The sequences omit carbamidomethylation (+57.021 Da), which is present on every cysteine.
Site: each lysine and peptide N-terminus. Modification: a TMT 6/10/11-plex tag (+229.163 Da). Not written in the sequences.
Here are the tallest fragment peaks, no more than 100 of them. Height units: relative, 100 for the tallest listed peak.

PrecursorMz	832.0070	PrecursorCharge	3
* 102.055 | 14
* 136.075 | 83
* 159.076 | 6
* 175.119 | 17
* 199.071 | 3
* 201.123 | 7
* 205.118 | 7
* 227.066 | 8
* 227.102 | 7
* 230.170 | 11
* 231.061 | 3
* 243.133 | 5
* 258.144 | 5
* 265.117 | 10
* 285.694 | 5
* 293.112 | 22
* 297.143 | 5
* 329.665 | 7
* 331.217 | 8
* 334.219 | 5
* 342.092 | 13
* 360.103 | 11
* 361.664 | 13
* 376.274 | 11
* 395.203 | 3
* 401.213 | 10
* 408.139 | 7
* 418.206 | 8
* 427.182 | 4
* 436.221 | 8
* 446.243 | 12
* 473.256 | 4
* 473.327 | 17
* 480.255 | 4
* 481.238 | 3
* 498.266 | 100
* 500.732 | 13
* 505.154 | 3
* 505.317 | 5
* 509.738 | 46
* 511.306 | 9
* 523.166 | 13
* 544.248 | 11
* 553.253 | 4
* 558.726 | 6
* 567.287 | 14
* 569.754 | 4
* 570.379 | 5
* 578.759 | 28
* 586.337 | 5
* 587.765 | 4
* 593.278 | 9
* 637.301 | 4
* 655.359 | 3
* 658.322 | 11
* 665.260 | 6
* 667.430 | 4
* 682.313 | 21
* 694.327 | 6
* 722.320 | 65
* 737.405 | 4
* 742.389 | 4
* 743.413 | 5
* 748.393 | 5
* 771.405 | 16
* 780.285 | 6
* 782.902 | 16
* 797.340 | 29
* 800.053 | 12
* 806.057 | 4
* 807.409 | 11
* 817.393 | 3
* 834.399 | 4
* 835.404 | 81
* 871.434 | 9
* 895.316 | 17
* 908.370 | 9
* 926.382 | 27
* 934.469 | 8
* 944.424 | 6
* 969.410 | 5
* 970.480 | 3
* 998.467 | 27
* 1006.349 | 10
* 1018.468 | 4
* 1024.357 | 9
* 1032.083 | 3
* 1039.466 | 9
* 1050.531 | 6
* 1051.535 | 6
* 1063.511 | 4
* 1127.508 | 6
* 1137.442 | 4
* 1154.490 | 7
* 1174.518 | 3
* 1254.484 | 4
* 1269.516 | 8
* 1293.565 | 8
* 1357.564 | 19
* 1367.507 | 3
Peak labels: 175.119 = y1 +R, 401.213 = y3 +PE, 498.266 = y4 +P, 665.260 = y5 +S(ph), 780.285 = y6 +D, 895.316 = y7 +D, 1024.357 = y8 +E, 1137.442 = y9 +L, 1367.507 = y11 +DD, 331.217 = b1 +T, 446.243 = b2 +D, 593.278 = b3 +M(ox), 722.320 = b4 +E, 835.404 = b5 +L, 998.467 = b6 +Y, 1127.508 = b7 +E, 1357.564 = b9 +DD, 480.255 = y4-H2O, 481.238 = y4-NH3, 567.287 = y5-H3PO4, 682.313 = y6-H3PO4, 797.340 = y7-H3PO4, 926.382 = y8-H3PO4, 1006.349 = y8-H2O, 1039.466 = y9-H3PO4, 1154.490 = y10-H3PO4, 1269.516 = y11-H3PO4, 658.322 = b4-CH4SO, 771.405 = b5-CH4SO, 817.393 = b5-H2O, 934.469 = b6-CH4SO, 1063.511 = b7-CH4SO, 1293.565 = b9-CH4SO, 694.327 = a4, 807.409 = a5, 227.102 = internal PE, 231.061 = internal DD, 243.133 = internal EL, 265.117 = internal YE-CO, 293.112 = internal YE, 342.092 = internal EDD-H2O, 360.103 = internal EDD, 408.139 = internal YED, 523.166 = internal YEDD, 102.055 = imm(E), 136.075 = imm(Y), 230.170 = cleaved tag
Match: TDM(ox)ELYEDDLEDDS(ph)PPER
ID confidence: high
Molecular formula: C97[13C]4H154N22[15N]O46PS | Theoretical neutral mass: 2492.9981 Da | Precursor mass error: +0.4 ppm | Share of listed intensity explained: 67% | Bond coverage: 15 of 17 | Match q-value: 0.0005 | Organism: Danio rerio | Order not fixed by the main ion series: P16-E17

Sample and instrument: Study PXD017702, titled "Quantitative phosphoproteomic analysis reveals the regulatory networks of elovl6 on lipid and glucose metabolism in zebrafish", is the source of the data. The biological material was derived from Danio rerio. Conditions of this sample: material: liver; extract: IMAC phosphopeptide enrichment; tmt mix: wild type and elovl6 knockout livers. Enzymatic digestion was performed using trypsin. Data were collected with HCD fragmentation on Q Exactive Plus.